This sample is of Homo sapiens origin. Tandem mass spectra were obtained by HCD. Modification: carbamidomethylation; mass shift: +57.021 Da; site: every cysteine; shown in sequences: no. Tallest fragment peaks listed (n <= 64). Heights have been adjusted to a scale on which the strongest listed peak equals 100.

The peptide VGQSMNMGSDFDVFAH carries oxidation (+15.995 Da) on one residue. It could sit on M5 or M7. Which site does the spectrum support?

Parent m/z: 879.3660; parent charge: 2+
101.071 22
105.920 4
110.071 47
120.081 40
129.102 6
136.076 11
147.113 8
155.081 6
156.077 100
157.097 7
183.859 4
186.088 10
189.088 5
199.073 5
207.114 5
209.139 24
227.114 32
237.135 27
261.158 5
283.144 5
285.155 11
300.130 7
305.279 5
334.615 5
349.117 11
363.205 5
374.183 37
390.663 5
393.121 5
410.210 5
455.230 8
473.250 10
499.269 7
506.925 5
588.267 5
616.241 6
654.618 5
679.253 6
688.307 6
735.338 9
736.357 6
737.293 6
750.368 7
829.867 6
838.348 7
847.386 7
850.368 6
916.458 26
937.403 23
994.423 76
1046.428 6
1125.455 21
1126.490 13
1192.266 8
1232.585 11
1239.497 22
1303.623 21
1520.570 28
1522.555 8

y10 at 1125.455 and y11 at 1239.497: consistent with M5, not with M7. So it is M5: VGQSM[Oxidation]NMGSDFDVFAH.

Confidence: very strong, 99%
Peak labels: imm(Q) = 101.071, imm(H) = 110.071, imm(F) = 120.081, a2 = 129.102, y1 = 156.077, b2 = 157.097, internal GQ = 186.088, y2 = 227.114, b3 = 285.155, internal SM[Oxidation]N = 349.117, y3 = 374.183, y4 = 473.250, y5 = 588.267, b6-17 = 616.241, y6 = 735.338, y13(2+) = 737.293, y7 = 850.368, y8 = 937.403, y9 = 994.423, y10 = 1125.455, y11 = 1239.497